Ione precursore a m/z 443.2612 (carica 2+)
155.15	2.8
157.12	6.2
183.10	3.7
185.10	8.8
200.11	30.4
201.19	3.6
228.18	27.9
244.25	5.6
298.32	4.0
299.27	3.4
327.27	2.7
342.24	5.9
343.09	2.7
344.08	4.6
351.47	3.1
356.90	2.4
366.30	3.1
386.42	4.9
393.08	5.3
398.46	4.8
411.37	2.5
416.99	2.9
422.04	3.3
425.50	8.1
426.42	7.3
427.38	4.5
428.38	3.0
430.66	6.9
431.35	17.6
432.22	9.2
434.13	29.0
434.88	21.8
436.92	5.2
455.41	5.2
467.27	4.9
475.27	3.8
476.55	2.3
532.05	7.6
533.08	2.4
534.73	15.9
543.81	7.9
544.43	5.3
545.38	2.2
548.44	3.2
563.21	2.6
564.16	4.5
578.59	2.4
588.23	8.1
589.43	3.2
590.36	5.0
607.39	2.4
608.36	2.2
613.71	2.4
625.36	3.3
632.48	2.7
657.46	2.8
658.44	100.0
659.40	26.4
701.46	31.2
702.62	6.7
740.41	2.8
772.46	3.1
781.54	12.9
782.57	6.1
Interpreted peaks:
431.35	y4
544.43	y5
658.44	y6
228.18	b2
342.24	b3
455.41	b4
625.36	b6
607.39	b6-H2O
200.11	a2
434.13	parent-H2O²⁺
545.38	y5 isotope
659.40	y6 isotope
Candidate: NINIGLNK (95%)
PTMs: none; Error: -0.1 ppm; Bond coverage: 4 of 7; Neutral mass: 884.508 Da

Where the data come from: The study covers Bathymodiolus thermophilus and Bathymodiolus azoricus. Recorded for this sample: material: gill tissue. Digestion protease: trypsin. Fragment masses are of low resolution, good to about 0.5 m/z.